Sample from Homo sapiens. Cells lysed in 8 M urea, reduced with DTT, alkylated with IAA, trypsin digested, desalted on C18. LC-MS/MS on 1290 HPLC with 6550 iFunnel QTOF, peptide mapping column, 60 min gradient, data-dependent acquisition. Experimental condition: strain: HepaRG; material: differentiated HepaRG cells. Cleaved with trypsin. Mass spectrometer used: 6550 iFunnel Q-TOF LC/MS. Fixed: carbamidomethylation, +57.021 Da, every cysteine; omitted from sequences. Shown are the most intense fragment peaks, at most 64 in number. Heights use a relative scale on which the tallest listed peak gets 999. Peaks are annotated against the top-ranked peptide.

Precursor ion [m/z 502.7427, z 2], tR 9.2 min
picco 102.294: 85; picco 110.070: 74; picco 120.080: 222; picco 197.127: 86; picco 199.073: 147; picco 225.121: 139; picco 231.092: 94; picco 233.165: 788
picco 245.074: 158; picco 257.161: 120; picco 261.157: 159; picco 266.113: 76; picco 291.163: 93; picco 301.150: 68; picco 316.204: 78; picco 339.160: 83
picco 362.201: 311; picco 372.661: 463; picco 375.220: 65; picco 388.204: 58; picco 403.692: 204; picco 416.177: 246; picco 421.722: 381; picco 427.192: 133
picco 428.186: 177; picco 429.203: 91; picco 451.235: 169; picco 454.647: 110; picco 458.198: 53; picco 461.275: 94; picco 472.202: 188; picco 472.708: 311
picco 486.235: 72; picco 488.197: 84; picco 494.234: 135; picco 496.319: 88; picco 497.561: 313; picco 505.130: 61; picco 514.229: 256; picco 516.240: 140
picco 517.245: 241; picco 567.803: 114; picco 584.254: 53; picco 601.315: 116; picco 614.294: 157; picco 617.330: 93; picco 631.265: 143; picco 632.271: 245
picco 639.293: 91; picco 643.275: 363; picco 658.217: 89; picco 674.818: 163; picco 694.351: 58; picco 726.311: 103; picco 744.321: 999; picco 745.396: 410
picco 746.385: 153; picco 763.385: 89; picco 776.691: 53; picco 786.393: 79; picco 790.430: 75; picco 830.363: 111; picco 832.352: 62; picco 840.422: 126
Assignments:
427.192 y3+
514.229 y4+
643.275 y5+
744.321 y6+
372.661 y6++
429.203 y7++
261.157 b2+
362.201 b3+
830.363 b7+
726.311 y6-H2O+
233.165 a2+
494.234 parent-NH3++
110.070 imm(H)
120.080 imm(F)
Best candidate: FLTESHDR (firm)
Formula: C43H65N13O15
Precursor mass error: -1.5 ppm
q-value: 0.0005
Order not fixed by the main ion series: H6-D7